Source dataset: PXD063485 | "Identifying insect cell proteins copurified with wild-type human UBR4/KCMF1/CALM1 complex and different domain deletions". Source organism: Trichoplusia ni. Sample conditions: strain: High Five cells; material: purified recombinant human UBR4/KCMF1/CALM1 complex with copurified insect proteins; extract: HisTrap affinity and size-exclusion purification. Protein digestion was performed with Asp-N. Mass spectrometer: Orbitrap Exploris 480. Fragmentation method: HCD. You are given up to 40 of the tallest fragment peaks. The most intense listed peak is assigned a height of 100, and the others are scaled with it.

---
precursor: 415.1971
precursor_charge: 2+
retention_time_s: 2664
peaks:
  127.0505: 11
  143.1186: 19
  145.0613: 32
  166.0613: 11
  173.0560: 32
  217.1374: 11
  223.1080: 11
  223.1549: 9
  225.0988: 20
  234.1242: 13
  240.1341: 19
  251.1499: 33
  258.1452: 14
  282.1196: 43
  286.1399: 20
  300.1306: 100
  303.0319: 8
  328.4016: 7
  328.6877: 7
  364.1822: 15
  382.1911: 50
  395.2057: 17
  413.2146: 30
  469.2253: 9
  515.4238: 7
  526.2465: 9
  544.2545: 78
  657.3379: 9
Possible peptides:
- DGLMIHSG: 0.99
Mods: none; Calculated monoisotopic mass: 828.3800 Da; Precursor error: -0.4 ppm; Explained intensity: 79%; Precursor neutral mass: 828.380 Da; Order not fixed by the main ion series: D1-G2, H6-G8
Explained peaks: 300.1306 y3; 544.2545 y5; 382.1911 int(MIH); 282.1196 y3-H2O; 251.1499 int(IH); 145.0613 a2; 173.0560 b2; 413.2146 y4; 286.1399 b3; 225.0988 int(HS); 395.2057 y4-H2O; 258.1452 a3; 469.2253 int(MIHS); 657.3379 y6; 223.1549 int(IH-CO); 526.2465 y5-H2O